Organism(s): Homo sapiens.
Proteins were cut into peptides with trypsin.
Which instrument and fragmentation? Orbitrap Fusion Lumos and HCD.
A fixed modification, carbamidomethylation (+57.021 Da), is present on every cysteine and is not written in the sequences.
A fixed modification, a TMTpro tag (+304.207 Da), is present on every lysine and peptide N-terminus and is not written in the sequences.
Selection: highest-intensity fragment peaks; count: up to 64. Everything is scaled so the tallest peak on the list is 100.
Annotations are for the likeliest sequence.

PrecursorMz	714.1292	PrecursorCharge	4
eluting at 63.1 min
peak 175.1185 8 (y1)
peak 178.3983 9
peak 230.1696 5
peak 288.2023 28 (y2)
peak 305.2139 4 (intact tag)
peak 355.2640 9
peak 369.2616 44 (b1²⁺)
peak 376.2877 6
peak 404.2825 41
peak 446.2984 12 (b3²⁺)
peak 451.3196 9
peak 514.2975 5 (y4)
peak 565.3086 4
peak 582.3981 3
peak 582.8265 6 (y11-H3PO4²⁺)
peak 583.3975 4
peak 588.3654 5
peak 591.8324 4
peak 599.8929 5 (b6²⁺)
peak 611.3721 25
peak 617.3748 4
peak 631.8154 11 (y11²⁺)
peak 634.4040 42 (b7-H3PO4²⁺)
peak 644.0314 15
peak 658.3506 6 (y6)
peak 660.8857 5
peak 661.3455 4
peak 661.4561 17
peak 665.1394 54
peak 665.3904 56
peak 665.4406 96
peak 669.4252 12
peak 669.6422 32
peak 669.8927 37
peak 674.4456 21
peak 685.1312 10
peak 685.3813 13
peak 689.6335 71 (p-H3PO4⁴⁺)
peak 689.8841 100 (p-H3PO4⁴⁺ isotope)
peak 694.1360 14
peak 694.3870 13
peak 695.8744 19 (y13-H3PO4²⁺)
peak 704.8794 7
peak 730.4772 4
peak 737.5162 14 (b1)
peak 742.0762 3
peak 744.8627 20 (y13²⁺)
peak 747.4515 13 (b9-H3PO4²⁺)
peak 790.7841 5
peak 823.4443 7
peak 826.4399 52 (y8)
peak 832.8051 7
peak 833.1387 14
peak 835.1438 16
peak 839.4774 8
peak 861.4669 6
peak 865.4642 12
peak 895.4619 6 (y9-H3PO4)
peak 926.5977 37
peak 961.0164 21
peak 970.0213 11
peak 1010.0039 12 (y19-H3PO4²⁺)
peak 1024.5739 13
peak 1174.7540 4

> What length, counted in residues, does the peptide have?
Residues: 20.

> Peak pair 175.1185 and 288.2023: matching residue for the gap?
The peaks are 113.0838 apart, matching leucine or isoleucine (L/I) with residue mass 113.0841.

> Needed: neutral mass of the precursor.
First m/z − 1.00728, then × 4: 2852.488 Da.

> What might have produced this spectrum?
KPGPPLS[Phospho]PEIRS[Phospho]PAGSPELR - 99%